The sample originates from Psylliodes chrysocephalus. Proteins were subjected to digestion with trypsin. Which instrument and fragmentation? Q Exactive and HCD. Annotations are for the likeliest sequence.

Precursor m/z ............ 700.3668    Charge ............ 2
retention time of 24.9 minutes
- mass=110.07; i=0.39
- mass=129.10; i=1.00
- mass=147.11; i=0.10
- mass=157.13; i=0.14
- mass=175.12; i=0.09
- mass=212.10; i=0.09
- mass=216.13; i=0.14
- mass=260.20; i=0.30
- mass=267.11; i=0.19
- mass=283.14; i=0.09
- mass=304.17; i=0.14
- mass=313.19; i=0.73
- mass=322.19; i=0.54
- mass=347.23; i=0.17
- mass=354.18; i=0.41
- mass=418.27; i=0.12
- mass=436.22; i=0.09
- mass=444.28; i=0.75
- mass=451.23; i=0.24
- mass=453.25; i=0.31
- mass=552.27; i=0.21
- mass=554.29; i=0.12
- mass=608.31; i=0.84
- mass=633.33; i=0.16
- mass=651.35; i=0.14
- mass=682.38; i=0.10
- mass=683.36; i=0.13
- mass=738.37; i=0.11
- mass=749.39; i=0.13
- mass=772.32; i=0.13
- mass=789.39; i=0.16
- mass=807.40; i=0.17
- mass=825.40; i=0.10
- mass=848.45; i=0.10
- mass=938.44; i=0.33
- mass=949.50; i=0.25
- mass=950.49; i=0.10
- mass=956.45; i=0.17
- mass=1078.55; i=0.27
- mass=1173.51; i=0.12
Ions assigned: 260.20 (y2); 347.23 (y3); 444.28 (y4); 749.39 (y7); 848.45 (y8); 949.50 (y9); 1078.55 (y10); 608.31 (y11++); 322.19 (b3); 451.23 (b4); 552.27 (b5); 651.35 (b6); 738.37 (b7); 825.40 (b8); 956.45 (b9); 304.17 (b3-H2O); 633.33 (b6-H2O); 807.40 (b8-H2O); 938.44 (b9-H2O); 157.13 (a2); 216.13 (int SK); 267.11 (int HE); 313.19 (int PSK); 110.07 (immonium H)
Possible identities:
  AIHETVSSMPSKI (very high, 99%)
Modifications: none
Molecular formula: C60H102N16O20S
Mass error: +1.0 ppm
Intensity explained: 68%
Backbone bonds with an ion: 10 of 12
Protein: Aspartate aminotransferase (PSYICH_LOCUS5373, A0A9P0CRM2)
Location: 396-408
Taxon: Psylliodes chrysocephalus
Precursor neutral mass: 1398.719 Da
Order not fixed by the main ion series: A1-I2, K12-I13